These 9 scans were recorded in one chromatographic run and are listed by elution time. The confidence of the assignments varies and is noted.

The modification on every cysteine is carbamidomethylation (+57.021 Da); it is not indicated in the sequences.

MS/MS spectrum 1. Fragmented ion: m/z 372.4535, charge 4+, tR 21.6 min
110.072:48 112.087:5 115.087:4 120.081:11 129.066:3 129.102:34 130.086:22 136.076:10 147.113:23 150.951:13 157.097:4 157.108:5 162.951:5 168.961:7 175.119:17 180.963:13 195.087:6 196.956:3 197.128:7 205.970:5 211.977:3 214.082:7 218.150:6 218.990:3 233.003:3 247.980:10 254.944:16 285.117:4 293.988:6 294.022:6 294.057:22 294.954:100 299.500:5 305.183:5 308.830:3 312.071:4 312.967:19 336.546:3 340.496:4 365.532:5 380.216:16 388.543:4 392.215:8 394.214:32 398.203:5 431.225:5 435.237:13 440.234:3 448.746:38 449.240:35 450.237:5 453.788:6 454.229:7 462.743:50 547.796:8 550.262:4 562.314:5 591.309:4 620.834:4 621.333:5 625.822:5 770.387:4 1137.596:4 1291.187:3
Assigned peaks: y(1) = 147.113 | y(2) = 218.150 | y(3) = 305.183 | y(4) = 392.215 | y(5) = 449.240 | y(6) = 562.314 | b(6)++ = 394.214 | b(7)++ = 462.743 | b(7)+++ = 308.830 | b(9)++ = 547.796 | b(9)+++ = 365.532 | b(10)++ = 591.309 | y(1)-H2O = 129.102 | y(1)-NH3 = 130.086 | y(5)-H2O = 431.225 | b(6)-NH3 = 770.387 | b(7)-NH3++ = 454.229 | b(11)-H2O++ = 625.822 | imm H = 110.072 | imm R-NH3 = 112.087 | imm F = 120.081
Top candidate: RFTRPEHLGSSAK picked at isotope +1
Probability: 99%

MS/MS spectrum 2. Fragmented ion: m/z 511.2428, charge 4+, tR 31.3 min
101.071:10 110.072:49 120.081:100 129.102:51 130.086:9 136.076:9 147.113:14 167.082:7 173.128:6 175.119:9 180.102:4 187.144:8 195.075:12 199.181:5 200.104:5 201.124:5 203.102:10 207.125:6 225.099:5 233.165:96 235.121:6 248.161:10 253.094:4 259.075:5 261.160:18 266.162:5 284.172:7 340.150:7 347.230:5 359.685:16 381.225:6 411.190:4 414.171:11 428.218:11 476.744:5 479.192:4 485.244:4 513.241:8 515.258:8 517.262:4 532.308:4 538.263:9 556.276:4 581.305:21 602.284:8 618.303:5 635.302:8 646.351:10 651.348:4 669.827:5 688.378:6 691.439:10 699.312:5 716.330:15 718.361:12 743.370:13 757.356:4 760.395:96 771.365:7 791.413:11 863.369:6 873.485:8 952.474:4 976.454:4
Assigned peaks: y(1) = 175.119 | y(5) = 581.305 | y(6) = 718.361 | y(6)++ = 359.685 | y(7)++ = 428.218 | y(8) = 952.474 | y(8)++ = 476.744 | y(11)-NH3++ = 618.303 | b(2)-NH3 = 259.075 | a(1) = 101.071 | imm H = 110.072 | imm F = 120.081 | imm Y = 136.076
Top candidate: QM[Oxidation]LDHFQATPHHGVYSR picked at isotope +2
Probability: 55%
Lower-ranked matches: Q[Deamidated]M[Oxidation]LDHFQATPHHGVYSR picked at isotope +1 [5%]; another sequence or form [40%]

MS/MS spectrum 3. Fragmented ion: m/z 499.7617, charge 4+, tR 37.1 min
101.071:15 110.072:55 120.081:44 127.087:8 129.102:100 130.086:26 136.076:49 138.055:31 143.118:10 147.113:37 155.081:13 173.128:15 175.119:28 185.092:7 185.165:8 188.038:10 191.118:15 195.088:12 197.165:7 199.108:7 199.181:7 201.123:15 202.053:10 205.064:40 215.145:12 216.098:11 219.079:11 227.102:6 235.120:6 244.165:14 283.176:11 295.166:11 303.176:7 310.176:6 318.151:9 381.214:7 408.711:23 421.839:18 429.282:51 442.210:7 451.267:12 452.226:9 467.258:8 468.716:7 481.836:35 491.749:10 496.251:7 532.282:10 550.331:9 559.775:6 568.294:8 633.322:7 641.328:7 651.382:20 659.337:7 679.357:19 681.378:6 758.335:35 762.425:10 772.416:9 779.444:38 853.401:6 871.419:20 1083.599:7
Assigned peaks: y(1) = 147.113 | y(4) = 429.282 | y(4)++ = 215.145 | y(6) = 659.337 | y(7) = 772.416 | y(10) = 1083.599 | b(2) = 201.123 | y(1)-H2O = 129.102 | y(1)-NH3 = 130.086 | y(6)-H2O = 641.328 | a(2) = 173.128 | int PGK = 283.176 | imm Q = 101.071 | imm H = 110.072
Top candidate: LSQTPTHM[Oxidation]PTILDDPGKK picked at isotope +1
Probability: 90%
Protein match: Ubiquitin carboxyl-terminal hydrolase 36 (USP36, Q9P275)

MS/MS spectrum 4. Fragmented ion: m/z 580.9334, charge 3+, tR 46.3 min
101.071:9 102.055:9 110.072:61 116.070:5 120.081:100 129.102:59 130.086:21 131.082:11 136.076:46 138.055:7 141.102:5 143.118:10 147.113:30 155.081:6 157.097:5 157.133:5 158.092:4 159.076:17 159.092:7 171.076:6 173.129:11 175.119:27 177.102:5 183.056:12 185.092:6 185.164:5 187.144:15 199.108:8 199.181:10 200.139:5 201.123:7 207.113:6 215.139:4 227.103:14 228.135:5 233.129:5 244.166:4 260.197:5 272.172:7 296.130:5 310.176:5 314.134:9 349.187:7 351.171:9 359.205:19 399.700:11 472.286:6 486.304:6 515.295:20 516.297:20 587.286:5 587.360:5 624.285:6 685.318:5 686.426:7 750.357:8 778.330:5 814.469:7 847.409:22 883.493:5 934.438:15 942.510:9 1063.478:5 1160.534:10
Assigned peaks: y(1) = 147.113 | y(2) = 349.187 | y(4) = 587.286 | y(5) = 750.357 | y(6) = 847.409 | y(7) = 934.438 | y(8) = 1063.478 | y(9) = 1160.534 | y(10)++ = 624.285 | b(2) = 159.076 | y(1)-H2O = 129.102 | y(1)-NH3 = 130.086 | a(2) = 131.082 | int SP-CO = 157.097 | int SP = 185.092 | int PE-CO = 199.108 | int PE = 227.103 | int SPE = 314.134 | imm E = 102.055 | imm H = 110.072 | imm F = 120.081 | imm Y = 136.076 | imm W = 159.092
Top candidate: TGFSTSPESPYTHW[Oxidation]K
Probability: 90%
Protein match: Protein arginine N-methyltransferase 1 (PRMT1, Q99873)

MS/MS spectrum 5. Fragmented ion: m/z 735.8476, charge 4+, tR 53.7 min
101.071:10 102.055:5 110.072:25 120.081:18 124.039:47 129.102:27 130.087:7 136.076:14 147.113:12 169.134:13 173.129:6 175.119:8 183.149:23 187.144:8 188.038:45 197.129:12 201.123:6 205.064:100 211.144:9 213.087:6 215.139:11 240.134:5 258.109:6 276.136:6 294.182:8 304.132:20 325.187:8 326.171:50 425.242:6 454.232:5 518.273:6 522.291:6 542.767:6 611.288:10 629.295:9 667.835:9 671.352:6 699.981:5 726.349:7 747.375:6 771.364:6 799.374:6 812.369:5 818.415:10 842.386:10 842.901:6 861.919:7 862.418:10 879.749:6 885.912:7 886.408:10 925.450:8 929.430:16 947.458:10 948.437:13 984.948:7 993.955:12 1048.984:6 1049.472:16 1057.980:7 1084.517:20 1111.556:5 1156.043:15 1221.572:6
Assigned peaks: y(1) = 147.113 | y(2) = 294.182 | y(4) = 518.273 | y(6) = 747.375 | y(7) = 818.415 | y(8) = 947.458 | y(9) = 1084.517 | y(9)++ = 542.767 | y(10) = 1221.572 | y(10)++ = 611.288 | y(11)++ = 667.835 | y(15)++ = 885.912 | y(16)++ = 929.430 | y(17)++ = 993.955 | y(18)++ = 1057.980 | y(20)++ = 1156.043 | b(2) = 205.064 | b(3) = 304.132 | b(6) = 629.295 | b(7) = 726.349 | y(1)-H2O = 129.102 | y(1)-NH3 = 130.087 | y(17)-H2O++ = 984.948 | y(18)-H2O++ = 1048.984 | y(18)-NH3++ = 1049.472 | b(3)-CH4SO = 240.134 | a(3) = 276.136 | int VP-CO = 169.134 | int PL-CO = 183.149 | int VP = 197.129 | int PL = 211.144 | int DP = 213.087 | int QE = 258.109 | int PVQ = 325.187 | int PLD = 326.171 | int VPLD = 425.242 | int PVQE = 454.232 | int PLDPV = 522.291 | imm Q = 101.071 | imm E = 102.055 | imm H = 110.072 | imm F = 120.081 | y(15)++ isotope = 886.408
Top candidate: GM[Oxidation]VPLDPVQESSSFDLHHEATQSHFK picked at isotope +1
Probability: 99%
Protein match: Zinc finger protein with KRAB and SCAN domains 1 (ZKSCAN1, P17029)

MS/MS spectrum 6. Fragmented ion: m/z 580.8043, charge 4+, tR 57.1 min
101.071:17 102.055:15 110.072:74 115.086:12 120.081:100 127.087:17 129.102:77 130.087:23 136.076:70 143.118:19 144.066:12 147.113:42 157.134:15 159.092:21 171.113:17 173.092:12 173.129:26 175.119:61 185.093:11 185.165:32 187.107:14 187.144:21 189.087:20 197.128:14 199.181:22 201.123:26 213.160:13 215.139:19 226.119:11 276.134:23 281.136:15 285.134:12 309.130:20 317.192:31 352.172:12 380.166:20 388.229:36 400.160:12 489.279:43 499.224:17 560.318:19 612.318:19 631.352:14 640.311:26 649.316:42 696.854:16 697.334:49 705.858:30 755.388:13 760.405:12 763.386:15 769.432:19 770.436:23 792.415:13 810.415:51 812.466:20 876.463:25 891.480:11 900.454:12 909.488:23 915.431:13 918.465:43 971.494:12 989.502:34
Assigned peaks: y(1) = 175.119 | y(3) = 317.192 | y(4) = 388.229 | y(5) = 489.279 | y(6) = 560.318 | y(7) = 631.352 | y(10) = 918.465 | y(11) = 989.502 | y(15)++ = 649.316 | y(16)++ = 705.858 | y(17)++ = 755.388 | b(6) = 697.334 | b(7) = 810.415 | b(8) = 909.488 | y(10)-H2O = 900.454 | y(11)-H2O = 971.494 | y(15)-H2O++ = 640.311 | y(16)-H2O++ = 696.854 | b(8)-H2O = 891.480 | a(2) = 171.113 | int AT = 173.092 | int VI-CO = 185.165 | int VI = 213.160 | int HF = 285.134 | int GGGH = 309.130 | int HFD = 400.160 | imm E = 102.055 | imm H = 110.072 | imm F = 120.081
Top candidate: TPHFDVIVIGGGHAGTEAATAAAR picked at isotope +1
Probability: 99%
Protein match: 5-taurinomethyluridine-[tRNA] synthase subunit MTO1, mitochondrial (MTO1, Q9Y2Z2)

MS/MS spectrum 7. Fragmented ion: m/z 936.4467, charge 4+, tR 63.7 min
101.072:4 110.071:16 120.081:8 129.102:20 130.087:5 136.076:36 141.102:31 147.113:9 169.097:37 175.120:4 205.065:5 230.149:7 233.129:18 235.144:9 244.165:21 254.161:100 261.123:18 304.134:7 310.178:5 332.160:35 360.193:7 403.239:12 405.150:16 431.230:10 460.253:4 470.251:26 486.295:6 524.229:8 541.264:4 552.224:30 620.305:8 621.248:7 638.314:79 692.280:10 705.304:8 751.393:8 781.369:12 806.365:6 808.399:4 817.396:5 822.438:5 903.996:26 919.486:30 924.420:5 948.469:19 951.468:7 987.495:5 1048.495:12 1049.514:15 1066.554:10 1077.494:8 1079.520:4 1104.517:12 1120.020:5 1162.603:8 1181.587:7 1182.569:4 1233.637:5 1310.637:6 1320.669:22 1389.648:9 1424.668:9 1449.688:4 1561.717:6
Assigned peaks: y(1) = 147.113 | y(2) = 310.178 | y(5) = 541.264 | y(6) = 638.314 | y(7) = 751.393 | y(8) = 822.438 | y(9) = 919.486 | y(9)++ = 460.253 | y(10) = 1066.554 | y(11) = 1181.587 | y(12) = 1310.637 | y(13) = 1424.668 | y(14) = 1561.717 | y(14)++ = 781.369 | y(20)++ = 1120.020 | y(25)++ = 1389.648 | b(2) = 169.097 | b(3) = 332.160 | b(4) = 431.230 | y(1)-H2O = 129.102 | y(1)-NH3 = 130.087 | y(5)-NH3 = 524.229 | y(6)-H2O = 620.305 | b(8)-H2O = 817.396 | a(2) = 141.102 | int GM[Oxidation] = 205.065 | int TK = 230.149 | int PY-CO = 233.129 | int PY = 261.123 | int VGM[Oxidation] = 304.134 | int PYV = 360.193 | imm Q = 101.072 | imm H = 110.071 | imm F = 120.081 | imm Y = 136.076
Top candidate: APYVGM[Oxidation]VTKPANEQSQDFSIHNEDFPALPGSSYK picked at isotope +2
Probability: 95%
Protein match: CCR4-NOT transcription complex subunit 2 (CNOT2, Q9NZN8)

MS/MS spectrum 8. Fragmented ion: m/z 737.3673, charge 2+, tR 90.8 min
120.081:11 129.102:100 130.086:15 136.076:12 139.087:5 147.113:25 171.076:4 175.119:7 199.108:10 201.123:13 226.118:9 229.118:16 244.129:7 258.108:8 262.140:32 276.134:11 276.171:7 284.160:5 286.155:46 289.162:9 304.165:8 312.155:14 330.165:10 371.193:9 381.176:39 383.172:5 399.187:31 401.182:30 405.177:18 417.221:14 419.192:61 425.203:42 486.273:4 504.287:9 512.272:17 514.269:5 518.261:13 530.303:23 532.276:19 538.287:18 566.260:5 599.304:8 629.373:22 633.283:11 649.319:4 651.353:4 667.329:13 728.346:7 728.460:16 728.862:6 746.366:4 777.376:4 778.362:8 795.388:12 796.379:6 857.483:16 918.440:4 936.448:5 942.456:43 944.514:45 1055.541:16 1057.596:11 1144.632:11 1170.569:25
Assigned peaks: y(1) = 147.113 | y(2) = 262.140 | y(3) = 425.203 | y(4) = 538.287 | y(5) = 667.329 | y(6) = 795.388 | y(7) = 942.456 | y(8) = 1055.541 | y(9) = 1170.569 | b(2) = 304.165 | b(3) = 419.192 | b(4) = 532.276 | b(7) = 936.448 | y(1)-H2O = 129.102 | y(1)-NH3 = 130.086 | y(2)-H2O = 244.129 | y(5)-H2O = 649.319 | y(6)-H2O = 777.376 | y(6)-NH3 = 778.362 | b(2)-H2O = 286.155 | b(3)-H2O = 401.182 | b(4)-H2O = 514.269 | b(7)-H2O = 918.440 | a(2) = 276.171 | int DI-CO = 201.123 | int DI = 229.118 | int QE = 258.108 | int FQ = 276.134 | int QEI = 371.193 | int FQE = 405.177 | int IFQE = 518.261 | imm F = 120.081 | imm Y = 136.076
Top candidate: [Formyl]-FKDIFQEIYDK
Probability: 90%
Protein match: Isocitrate dehydrogenase [NADP] cytoplasmic (IDH1, O75874)

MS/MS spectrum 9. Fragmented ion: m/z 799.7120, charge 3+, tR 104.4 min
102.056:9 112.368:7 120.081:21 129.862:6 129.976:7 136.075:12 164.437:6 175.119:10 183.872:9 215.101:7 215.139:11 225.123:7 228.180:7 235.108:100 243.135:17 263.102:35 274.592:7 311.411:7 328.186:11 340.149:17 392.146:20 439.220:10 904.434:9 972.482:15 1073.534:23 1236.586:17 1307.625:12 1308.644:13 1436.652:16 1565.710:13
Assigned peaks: y(1) = 175.119 | y(7) = 972.482 | y(8) = 1073.534 | y(9) = 1236.586 | y(10) = 1307.625 | y(11) = 1436.652 | y(12) = 1565.710 | b(2) = 263.102 | b(3) = 392.146 | a(2) = 235.108 | int DV = 215.101 | int LDV = 328.186 | imm F = 120.081 | imm Y = 136.075
Top candidate: DFELDVLEEAYTTEHW[Dioxidation]LVR
Probability: 80%
Lower-ranked matches: another sequence or form [20%]

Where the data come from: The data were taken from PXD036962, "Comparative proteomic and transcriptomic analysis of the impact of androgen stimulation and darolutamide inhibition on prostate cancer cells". Derived from Homo sapiens. The sample: strain: VCaP; material: prostate cancer cell line. Peptides were produced with trypsin as the protease. Instrument = Q Exactive Plus; fragmentation = HCD.